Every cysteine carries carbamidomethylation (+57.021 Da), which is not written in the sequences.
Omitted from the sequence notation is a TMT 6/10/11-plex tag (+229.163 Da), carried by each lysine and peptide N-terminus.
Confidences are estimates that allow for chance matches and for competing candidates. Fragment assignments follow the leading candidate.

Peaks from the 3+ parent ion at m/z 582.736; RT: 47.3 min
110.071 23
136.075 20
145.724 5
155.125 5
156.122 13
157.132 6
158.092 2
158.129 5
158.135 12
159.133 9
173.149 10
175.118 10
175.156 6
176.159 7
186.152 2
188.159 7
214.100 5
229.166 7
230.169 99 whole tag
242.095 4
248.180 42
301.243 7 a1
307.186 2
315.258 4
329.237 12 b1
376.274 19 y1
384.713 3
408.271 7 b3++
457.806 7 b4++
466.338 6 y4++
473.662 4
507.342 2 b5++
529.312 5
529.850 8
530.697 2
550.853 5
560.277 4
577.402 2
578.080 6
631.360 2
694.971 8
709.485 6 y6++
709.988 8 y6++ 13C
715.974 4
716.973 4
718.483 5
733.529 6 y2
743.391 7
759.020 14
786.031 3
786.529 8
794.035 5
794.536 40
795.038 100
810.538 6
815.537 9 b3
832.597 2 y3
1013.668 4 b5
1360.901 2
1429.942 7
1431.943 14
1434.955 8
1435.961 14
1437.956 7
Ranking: {"VKEVVKK": "fairly high, 90%"}
Modifications: only the fixed ones | Chemical formula: C70[13C]16H152N14[15N]4O18 | Calculated monoisotopic mass: 1745.1950 Da | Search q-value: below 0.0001

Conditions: Species sampled: Mus musculus. The sample: material: CD4+ T cell blasts; extract: streptavidin affinity purification; mixed: p110δ-AviTag vs control pull-down, unstimulated vs TCR-stimulated. The digest was prepared with trypsin. Measured on Q Exactive Plus (HCD).